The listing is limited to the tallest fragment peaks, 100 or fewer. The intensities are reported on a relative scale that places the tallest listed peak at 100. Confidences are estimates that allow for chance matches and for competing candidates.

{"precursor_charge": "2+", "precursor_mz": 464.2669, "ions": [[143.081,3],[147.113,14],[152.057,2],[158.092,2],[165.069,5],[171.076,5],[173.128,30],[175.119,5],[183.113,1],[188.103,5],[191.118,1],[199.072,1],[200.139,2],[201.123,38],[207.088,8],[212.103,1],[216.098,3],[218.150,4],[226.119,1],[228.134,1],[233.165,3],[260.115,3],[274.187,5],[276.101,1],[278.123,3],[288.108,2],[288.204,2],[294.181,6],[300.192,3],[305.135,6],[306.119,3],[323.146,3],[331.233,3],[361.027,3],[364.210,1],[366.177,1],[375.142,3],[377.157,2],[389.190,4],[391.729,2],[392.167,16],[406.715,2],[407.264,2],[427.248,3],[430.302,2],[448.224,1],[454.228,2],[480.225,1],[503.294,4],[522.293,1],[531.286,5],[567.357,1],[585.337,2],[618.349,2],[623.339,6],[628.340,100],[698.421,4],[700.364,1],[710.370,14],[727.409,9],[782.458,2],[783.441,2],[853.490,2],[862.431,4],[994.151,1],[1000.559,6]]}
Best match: SLVPQEVR
Chance of being right: 0.95
Mods: none
Calculated monoisotopic mass: 926.5185 Da
Mass error: +0.8 ppm
Explained intensity: 52%
Bond coverage: 5 of 7
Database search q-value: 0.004
From protein: Large ribosomal subunit protein uL15 (rpl-27a, Q9BKU5)
Protein positions: 80-87
Species: Caenorhabditis elegans
Measured neutral mass: 926.519 Da
Specificity: one end was not made by the enzyme
Order not fixed by the main ion series: S1-L2, Q5-E6
Fragment ions: 158.092 y1-NH3, 173.128 a2, 175.119 y1, 183.113 b2-H2O, 201.123 b2, 226.119 PQ internal, 274.187 y2, 300.192 b3, 364.210 y6++, 454.228 VPQE internal, 531.286 y4, 628.340 y5, 727.409 y6

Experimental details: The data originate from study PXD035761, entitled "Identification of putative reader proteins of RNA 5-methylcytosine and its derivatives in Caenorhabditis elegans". Organism(s): Caenorhabditis elegans. Whole-worm lysate pulldown with biotinylated modified RNA baits; TCEP reduction, iodoacetamide alkylation, Lys-C/trypsin digestion, C18 desalting; nano RP-LC (50 cm EASY-Spray C18, 4 h gradient) on Q Exactive, DDA top-15 HCD; MaxQuant, iBAQ. Sample details: material: whole worm lysate, RNA bait pulldown; time: gravid adult; medium: NGM plates with E. coli HB101. Cleaved with trypsin. The peptides were measured on Q Exactive. Processing: isotope clusters collapsed and converted to charge 1; other peaks left as measured.